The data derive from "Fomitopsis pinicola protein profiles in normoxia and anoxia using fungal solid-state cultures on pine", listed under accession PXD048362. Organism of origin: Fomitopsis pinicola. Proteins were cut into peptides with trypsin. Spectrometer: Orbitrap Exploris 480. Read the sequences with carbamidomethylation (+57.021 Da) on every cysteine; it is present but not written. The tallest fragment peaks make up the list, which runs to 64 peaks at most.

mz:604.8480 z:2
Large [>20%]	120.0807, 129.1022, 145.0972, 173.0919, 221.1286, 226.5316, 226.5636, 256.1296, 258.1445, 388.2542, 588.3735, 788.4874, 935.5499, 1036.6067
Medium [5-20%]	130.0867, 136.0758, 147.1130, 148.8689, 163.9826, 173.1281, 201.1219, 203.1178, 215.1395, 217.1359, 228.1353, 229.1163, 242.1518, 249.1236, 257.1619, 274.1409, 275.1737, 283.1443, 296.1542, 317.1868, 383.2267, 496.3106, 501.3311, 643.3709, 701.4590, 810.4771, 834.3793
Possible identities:
* TATFSISILQK 99%
Formula: C55H93N13O17
Precursor error: +0.2 ppm
Matched intensity: 73%
Bond coverage: 9 of 10
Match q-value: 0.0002
Stretches of unproven order: T1-A2
Interpreted peaks:
| m/z | ion |
|---|---|
| 120.0807 | immonium F |
| 129.1022 | y1-H2O |
| 130.0867 | y1-NH3 |
| 145.0972 | a2 |
| 147.1130 | y1 |
| 173.0919 | b2 |
| 173.1281 | internal SI-CO |
| 201.1219 | internal SI |
| 221.1286 | internal TF-CO |
| 242.1518 | internal LQ |
| 249.1236 | internal TF |
| 256.1296 | b3-H2O |
| 257.1619 | y2-H2O |
| 258.1445 | y2-NH3 |
| 274.1409 | b3 |
| 275.1737 | y2 |
| 388.2542 | y3 |
| 501.3311 | y4 |
| 588.3735 | y5 |
| 701.4590 | y6 |
| 788.4874 | y7 |
| 935.5499 | y8 |
| 1036.6067 | y9 |